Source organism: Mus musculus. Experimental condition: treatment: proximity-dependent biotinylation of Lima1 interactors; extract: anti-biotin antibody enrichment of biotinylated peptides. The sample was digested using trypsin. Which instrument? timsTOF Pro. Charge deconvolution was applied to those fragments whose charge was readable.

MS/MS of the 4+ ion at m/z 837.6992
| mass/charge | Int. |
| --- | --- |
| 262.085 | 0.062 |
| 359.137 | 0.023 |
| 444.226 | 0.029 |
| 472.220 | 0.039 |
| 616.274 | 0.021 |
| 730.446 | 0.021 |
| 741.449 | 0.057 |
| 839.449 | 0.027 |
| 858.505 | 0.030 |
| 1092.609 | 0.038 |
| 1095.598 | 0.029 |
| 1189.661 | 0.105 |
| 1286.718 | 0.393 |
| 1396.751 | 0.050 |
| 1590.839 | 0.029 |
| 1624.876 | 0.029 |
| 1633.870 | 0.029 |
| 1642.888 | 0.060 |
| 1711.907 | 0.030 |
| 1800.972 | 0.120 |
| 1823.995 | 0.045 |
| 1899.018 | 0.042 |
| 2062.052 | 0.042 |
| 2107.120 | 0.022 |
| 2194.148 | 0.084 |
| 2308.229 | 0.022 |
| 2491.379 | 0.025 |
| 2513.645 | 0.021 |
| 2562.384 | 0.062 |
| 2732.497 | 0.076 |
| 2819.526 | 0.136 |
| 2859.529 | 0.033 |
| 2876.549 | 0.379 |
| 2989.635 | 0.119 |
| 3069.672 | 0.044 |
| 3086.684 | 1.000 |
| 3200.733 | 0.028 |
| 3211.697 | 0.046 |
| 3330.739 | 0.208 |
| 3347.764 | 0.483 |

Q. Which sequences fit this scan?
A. {"M(+15.99)NPLGSGLALAISHASHFLQPPPHQSIIIER": 0.99}

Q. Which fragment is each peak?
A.
m/z 730.446: y6
m/z 858.505: y7
m/z 1092.609: y9
m/z 1189.661: y10
m/z 1286.718: y11
m/z 1899.018: y16
m/z 2107.120: y18
m/z 2194.148: y19
m/z 2562.384: y23
m/z 2732.497: y25
m/z 2819.526: y26
m/z 2876.549: y27
m/z 2989.635: y28
m/z 3086.684: y29
m/z 3200.733: y30
m/z 262.085: b2
m/z 359.137: b3
m/z 472.220: b4
m/z 616.274: b6
m/z 2062.052: b20
m/z 2859.529: y27-NH3
m/z 3069.672: y29-NH3
m/z 444.226: a4
m/z 3347.764: precursor

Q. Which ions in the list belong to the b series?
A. b2, b3, b4, b6 and b20.

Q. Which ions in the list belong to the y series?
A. y6, y7, y9, y10, y11, y16, y18, y19, y23, y25, y26, y27, y28, y29 and y30.

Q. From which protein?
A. Dual E2 ubiquitin-conjugating enzyme/E3 ubiquitin-protein ligase BIRC6 (Birc6, O88738), residues 1766 to 1796.